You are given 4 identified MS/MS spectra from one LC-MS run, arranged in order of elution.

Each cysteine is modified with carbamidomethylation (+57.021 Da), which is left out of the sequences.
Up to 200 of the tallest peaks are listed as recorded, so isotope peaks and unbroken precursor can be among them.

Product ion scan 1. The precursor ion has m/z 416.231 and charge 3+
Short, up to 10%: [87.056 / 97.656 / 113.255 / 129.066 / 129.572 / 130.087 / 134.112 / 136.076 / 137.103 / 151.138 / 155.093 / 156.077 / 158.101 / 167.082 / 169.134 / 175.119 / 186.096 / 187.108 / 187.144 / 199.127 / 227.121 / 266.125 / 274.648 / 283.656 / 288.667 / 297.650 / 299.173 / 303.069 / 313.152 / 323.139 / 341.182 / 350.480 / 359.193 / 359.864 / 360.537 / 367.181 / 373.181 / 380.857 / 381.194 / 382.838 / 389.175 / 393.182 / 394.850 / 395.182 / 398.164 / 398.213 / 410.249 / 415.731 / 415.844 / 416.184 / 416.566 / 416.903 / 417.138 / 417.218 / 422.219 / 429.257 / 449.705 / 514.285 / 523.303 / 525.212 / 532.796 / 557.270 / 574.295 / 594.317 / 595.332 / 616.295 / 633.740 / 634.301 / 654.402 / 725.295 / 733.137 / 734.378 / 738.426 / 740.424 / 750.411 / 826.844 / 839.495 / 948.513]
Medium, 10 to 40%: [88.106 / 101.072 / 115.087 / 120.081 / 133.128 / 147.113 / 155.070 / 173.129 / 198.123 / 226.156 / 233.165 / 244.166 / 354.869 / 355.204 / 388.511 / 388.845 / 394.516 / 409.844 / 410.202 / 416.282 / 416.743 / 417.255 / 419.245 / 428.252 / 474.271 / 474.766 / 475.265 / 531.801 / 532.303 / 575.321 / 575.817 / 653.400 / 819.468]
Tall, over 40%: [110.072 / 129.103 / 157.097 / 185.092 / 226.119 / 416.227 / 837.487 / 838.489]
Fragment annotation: 147.113 [y1]; 244.166 [y2]; 428.252 [y4]; 653.400 [y6]; 740.424 [y7]; 837.487 [y8]; 419.245 [y8++]; 531.801 [y10++]; 354.869 [y10+++]; 575.321 [y11++]; 185.092 [b2]; 410.202 [b4]; 129.103 [y1-H2O]; 130.087 [y1-NH3]; 226.156 [y2-H2O]; 819.468 [y8-H2O]; 948.513 [y9-NH3]; 474.271 [y9-H2O++]; 474.766 [y9-NH3++]; 167.082 [b2-H2O]; 393.182 [b4-NH3]; 157.097 [a2]; 198.123 [int PQ-CO]; 226.119 [int PQ]; 313.152 [int SPQ]; 101.072 [Q immonium]; 158.101 [a2 isotope]; 186.096 [b2 isotope]; 199.127 [int PQ-CO isotope]; 227.121 [int PQ isotope]; 355.204 [y10+++ isotope]; 429.257 [y4 isotope]; 475.265 [y9-NH3++ isotope]; 532.303 [y10++ isotope]; 575.817 [y11++ isotope]; 654.402 [y6 isotope]; 838.489 [y8 isotope]; 839.495 [y8 2nd isotope]
Candidate peptides: {"PSPQPSPKPSPK": "90%"}
Measured neutral mass: 1245.671 Da
Order not shown by the fragments: P3-Q4, P7-K8, P9-S10

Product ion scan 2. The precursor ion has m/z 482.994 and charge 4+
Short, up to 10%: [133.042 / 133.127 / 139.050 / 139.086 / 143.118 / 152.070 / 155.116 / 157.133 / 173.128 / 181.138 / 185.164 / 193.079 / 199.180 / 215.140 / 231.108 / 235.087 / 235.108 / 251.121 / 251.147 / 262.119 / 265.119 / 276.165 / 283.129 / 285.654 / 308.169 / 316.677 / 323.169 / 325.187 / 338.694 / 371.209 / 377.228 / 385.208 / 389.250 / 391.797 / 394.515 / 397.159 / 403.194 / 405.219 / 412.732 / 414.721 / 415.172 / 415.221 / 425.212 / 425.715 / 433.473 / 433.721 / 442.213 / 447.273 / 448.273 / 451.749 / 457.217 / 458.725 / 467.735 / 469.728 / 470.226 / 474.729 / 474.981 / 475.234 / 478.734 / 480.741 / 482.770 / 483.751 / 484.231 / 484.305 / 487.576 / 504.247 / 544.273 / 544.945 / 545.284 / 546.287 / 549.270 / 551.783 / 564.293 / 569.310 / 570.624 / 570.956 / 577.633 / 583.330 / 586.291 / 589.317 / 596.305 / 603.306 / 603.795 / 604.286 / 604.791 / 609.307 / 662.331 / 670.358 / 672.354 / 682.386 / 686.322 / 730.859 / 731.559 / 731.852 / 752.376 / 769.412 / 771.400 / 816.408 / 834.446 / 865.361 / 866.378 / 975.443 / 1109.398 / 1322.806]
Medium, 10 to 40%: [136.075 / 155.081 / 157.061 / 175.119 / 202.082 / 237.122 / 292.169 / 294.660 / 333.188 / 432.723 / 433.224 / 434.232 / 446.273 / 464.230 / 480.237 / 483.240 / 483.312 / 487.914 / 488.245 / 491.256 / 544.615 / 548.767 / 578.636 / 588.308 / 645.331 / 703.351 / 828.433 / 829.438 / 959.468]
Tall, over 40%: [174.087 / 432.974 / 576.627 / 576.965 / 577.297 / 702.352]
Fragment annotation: 175.119 [y1]; 276.165 [y2]; 389.250 [y3]; 446.273 [y4]; 583.330 [y5]; 292.169 [y5++]; 670.358 [y6]; 771.400 [y7]; 828.433 [y8]; 414.721 [y8++]; 959.468 [y9]; 480.237 [y9++]; 548.767 [y10++]; 662.331 [y12++]; 730.859 [y13++]; 487.576 [y13+++]; 544.273 [y15+++]; 576.627 [y16+++]; 432.723 [y16++++]; 202.082 [b2]; 603.795 [y11-H2O++]; 604.286 [y11-NH3++]; 174.087 [a2]; 478.734 [p-NH3++++]; 308.169 [int GLH]; 447.273 [y4 isotope]; 448.273 [y4 2nd isotope]; 480.741 [y9++ isotope]; 487.914 [y13+++ isotope]; 488.245 [y13+++ 2nd isotope]; 549.270 [y10++ isotope]; 576.965 [y16+++ isotope]; 577.297 [y16+++ 2nd isotope]; 577.633 [y16+++ 3rd isotope]; 604.791 [y11-NH3++ isotope]; 829.438 [y8 isotope]
Candidate peptides: {"NSPGLHVQHMGTSHGITR": "99%"}
Measured neutral mass: 1927.947 Da
Order not shown by the fragments: N1-S2, G4-L5, V7-Q8

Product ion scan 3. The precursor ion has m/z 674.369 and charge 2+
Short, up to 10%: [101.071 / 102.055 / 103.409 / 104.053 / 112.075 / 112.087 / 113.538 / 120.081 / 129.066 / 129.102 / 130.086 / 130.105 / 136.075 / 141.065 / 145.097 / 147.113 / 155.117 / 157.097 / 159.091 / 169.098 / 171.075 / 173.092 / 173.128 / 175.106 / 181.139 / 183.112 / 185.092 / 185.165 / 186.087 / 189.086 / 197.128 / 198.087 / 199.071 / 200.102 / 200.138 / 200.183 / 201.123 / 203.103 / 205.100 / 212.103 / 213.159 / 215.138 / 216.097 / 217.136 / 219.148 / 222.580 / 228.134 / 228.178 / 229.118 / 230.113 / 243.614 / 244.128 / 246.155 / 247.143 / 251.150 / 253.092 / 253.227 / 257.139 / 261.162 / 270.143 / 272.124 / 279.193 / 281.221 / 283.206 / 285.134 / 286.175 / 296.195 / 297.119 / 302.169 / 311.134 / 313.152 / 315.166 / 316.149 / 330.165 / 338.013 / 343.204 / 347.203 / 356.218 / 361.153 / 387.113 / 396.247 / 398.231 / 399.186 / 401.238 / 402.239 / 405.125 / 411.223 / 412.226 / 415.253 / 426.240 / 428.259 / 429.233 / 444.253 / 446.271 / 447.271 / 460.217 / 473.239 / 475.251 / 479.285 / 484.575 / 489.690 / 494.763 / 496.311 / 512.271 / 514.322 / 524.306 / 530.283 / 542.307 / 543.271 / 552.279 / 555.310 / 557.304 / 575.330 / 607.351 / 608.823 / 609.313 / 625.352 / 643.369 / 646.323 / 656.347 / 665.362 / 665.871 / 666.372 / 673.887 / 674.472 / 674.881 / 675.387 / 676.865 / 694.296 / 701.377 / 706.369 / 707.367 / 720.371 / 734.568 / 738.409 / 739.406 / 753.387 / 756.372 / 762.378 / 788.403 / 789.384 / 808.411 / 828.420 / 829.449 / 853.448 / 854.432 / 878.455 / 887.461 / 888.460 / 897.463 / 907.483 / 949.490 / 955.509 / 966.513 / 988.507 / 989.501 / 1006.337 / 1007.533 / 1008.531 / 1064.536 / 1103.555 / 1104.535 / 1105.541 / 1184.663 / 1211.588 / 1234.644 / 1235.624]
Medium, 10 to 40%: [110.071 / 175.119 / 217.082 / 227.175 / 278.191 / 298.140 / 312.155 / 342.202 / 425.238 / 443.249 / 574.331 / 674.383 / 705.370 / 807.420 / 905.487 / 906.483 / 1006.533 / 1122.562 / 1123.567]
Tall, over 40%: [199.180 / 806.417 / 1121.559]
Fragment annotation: 175.119 [y1]; 246.155 [y2]; 347.203 [y3]; 446.271 [y4]; 574.331 [y5]; 705.370 [y6]; 806.417 [y7]; 905.487 [y8]; 1006.533 [y9]; 1121.559 [y10]; 1234.644 [y11]; 227.175 [b2]; 342.202 [b3]; 443.249 [b4]; 643.369 [b6]; 428.259 [y4-H2O]; 557.304 [y5-NH3]; 788.403 [y7-H2O]; 789.384 [y7-NH3]; 888.460 [y8-NH3]; 494.763 [y9-H2O++]; 1103.555 [y10-H2O]; 1104.535 [y10-NH3]; 552.279 [y10-H2O++]; 608.823 [y11-H2O++]; 609.313 [y11-NH3++]; 425.238 [b4-H2O]; 524.306 [b5-H2O]; 625.352 [b6-H2O]; 199.180 [a2]; 415.253 [a4]; 665.362 [p-H2O++]; 145.097 [int TA-CO]; 173.092 [int TA]; 173.128 [int TV-CO]; 183.112 [int TV-H2O]; 189.086 [int DT-CO]; 199.071 [int DT-H2O]; 200.138 [int QV-CO]; 201.123 [int TV]; 217.082 [int DT]; 228.134 [int QV]; 229.118 [int LD]; 298.140 [int DTV-H2O]; 302.169 [int TVT]; 312.155 [int LDT-H2O]; 316.149 [int DTV]; 330.165 [int LDT]; 361.153 [int TMQ]; 429.233 [int LDTV]; 101.071 [Q immonium]; 104.053 [M immonium]; 112.087 [R-NH3 immonium]; 200.183 [a2 isotope]; 228.178 [b2 isotope]; 343.204 [b3 isotope]; 426.240 [b4-H2O isotope]; 444.253 [b4 isotope]; 447.271 [y4 isotope]; 575.330 [y5 isotope]; 706.369 [y6 isotope]; 707.367 [y6 2nd isotope]; 807.420 [y7 isotope]; 906.483 [y8 isotope]; 907.483 [y8 2nd isotope]; 1007.533 [y9 isotope]; 1008.531 [y9 2nd isotope]; 1105.541 [y10-NH3 isotope]; 1122.562 [y10 isotope]; 1123.567 [y10 2nd isotope]
Candidate peptides: {"LLDTVTMQVTAR": "99%"}
Measured neutral mass: 1346.723 Da
Order not shown by the fragments: none

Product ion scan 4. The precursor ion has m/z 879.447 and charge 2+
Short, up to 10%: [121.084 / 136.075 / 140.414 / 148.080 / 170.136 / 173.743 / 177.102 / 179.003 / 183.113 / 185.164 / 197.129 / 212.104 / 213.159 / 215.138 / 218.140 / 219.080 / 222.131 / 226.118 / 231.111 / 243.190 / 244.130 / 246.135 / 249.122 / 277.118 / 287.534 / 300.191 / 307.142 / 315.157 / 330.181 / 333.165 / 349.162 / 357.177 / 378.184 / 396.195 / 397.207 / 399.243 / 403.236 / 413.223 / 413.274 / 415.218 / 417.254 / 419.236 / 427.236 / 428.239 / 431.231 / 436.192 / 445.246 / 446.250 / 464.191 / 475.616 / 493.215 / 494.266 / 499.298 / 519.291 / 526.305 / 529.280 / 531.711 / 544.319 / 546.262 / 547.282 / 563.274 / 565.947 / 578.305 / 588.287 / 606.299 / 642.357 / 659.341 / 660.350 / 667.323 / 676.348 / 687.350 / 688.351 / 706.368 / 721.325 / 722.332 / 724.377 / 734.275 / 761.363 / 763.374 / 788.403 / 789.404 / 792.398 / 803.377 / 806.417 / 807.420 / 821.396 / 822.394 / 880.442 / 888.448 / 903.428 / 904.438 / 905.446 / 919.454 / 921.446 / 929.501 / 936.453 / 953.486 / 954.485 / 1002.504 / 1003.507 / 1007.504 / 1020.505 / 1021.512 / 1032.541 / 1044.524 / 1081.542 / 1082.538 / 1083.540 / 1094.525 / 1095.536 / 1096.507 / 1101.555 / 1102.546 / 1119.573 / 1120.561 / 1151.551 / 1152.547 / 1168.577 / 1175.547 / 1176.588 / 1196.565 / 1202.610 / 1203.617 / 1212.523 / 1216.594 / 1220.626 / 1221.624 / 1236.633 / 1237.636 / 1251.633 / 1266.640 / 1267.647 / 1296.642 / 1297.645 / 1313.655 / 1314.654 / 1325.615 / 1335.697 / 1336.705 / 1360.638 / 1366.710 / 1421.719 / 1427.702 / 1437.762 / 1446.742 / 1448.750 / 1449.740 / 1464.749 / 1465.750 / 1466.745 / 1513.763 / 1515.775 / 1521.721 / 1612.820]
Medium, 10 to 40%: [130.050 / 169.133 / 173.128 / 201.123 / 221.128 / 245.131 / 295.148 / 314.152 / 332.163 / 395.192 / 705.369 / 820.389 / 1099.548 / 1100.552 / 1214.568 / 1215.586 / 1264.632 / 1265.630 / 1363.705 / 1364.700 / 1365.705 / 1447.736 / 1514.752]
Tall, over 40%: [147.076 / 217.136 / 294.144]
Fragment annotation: 147.076 [y1]; 294.144 [y2]; 395.192 [y3]; 494.266 [y4]; 888.448 [y8]; 1002.504 [y9]; 1099.548 [y10]; 1214.568 [y11]; 1313.655 [y12]; 1513.763 [y14]; 245.131 [b2]; 332.163 [b3]; 445.246 [b4]; 544.319 [b5]; 659.341 [b6]; 1007.504 [b9]; 1094.525 [b10]; 1151.551 [b11]; 1264.632 [b12]; 1363.705 [b13]; 1464.749 [b14]; 806.417 [b15++]; 130.050 [y1-NH3]; 277.118 [y2-NH3]; 1081.542 [y10-H2O]; 1082.538 [y10-NH3]; 1196.565 [y11-H2O]; 314.152 [b3-H2O]; 427.236 [b4-H2O]; 526.305 [b5-H2O]; 1446.742 [b14-H2O]; 1447.736 [b14-NH3]; 217.136 [a2]; 417.254 [a4]; 1236.633 [a12]; 173.128 [int SL-CO]; 183.113 [int SL-H2O]; 185.164 [int LV-CO]; 201.123 [int SL]; 212.104 [int PN]; 213.159 [int LV]; 219.080 [int MS]; 221.128 [int TF-CO]; 231.111 [int TF-H2O]; 249.122 [int TF]; 300.191 [int SLV]; 349.162 [int PNH]; 415.218 [int SLVD]; 431.231 [int MSLV]; 436.192 [int PNHS]; 464.191 [int DPNH]; 493.215 [int PNHSG]; 606.299 [int PNHSGL]; 148.080 [y1 isotope]; 218.140 [a2 isotope]; 222.131 [int TF-CO isotope]; 246.135 [b2 isotope]; 295.148 [y2 isotope]; 315.157 [b3-H2O isotope]; 333.165 [b3 isotope]; 396.195 [y3 isotope]; 428.239 [b4-H2O isotope]; 446.250 [b4 isotope]; 1003.507 [y9 isotope]; 1083.540 [y10-NH3 isotope]; 1095.536 [b10 isotope]; 1100.552 [y10 isotope]; 1101.555 [y10 2nd isotope]; 1152.547 [b11 isotope]; 1237.636 [a12 isotope]; 1265.630 [b12 isotope]; 1266.640 [b12 2nd isotope]; 1267.647 [b12 3rd isotope]; 1364.700 [b13 isotope]; 1365.705 [b13 2nd isotope]; 1366.710 [b13 3rd isotope]; 1448.750 [b14-NH3 isotope]; 1465.750 [b14 isotope]; 1466.745 [b14 2nd isotope]
Candidate peptides: {"IMSLVDPNHSGLVTFQ": "99%"}
Measured neutral mass: 1756.879 Da
Order not shown by the fragments: I1-M2

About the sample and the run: The sample originates from Homo sapiens. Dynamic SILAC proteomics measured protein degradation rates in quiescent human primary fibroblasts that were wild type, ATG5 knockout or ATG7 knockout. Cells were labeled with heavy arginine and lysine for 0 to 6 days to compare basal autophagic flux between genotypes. Sample conditions: strain: HCA2-hTert; material: primary fibroblasts; genotype: ATG5 knockout; treatment: heavy SILAC labeling (13C6 Arg, 13C6 Lys); time: 4 days of labeling; medium: SILAC MEM with 15% dialyzed FBS; setting: confluent quiescent culture; fraction: 6. Fragmentation type: HCD.